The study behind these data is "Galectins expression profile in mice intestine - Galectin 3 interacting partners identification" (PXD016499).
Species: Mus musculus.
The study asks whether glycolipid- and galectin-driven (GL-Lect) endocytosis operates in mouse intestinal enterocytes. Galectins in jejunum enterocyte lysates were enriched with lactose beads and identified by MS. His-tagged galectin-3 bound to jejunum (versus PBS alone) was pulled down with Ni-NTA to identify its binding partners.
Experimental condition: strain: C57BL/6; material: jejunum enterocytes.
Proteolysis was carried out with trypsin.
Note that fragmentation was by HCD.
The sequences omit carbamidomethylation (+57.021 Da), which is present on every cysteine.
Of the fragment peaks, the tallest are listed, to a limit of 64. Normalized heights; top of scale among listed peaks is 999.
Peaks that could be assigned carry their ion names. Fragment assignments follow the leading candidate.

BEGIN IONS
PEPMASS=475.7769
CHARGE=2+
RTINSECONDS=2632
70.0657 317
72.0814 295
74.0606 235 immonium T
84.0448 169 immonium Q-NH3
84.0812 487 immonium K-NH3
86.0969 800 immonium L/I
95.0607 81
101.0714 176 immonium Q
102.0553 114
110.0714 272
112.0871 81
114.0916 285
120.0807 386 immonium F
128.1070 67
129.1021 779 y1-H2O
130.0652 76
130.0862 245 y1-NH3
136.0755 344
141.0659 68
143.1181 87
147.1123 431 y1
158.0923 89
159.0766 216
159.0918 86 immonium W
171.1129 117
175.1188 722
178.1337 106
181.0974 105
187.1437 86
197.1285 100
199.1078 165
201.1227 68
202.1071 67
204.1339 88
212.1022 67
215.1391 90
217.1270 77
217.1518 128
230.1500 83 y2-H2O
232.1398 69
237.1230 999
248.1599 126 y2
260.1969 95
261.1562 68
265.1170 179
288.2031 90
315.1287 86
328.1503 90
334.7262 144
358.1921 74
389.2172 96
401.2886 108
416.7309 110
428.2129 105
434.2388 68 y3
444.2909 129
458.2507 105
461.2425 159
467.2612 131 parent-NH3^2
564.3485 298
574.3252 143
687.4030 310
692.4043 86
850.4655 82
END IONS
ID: KLQFWTK
How sure: 0.85
Other contenders: none of these (confidence 0.15)
Calculated monoisotopic mass: 949.5385 Da | Precursor mass error: +0.7 ppm | Explained intensity: 34% | Backbone bonds with an ion: 3 of 6 | Protein match: Carboxylic ester hydrolase (Ces2g, E9PV38) | Species: Mus musculus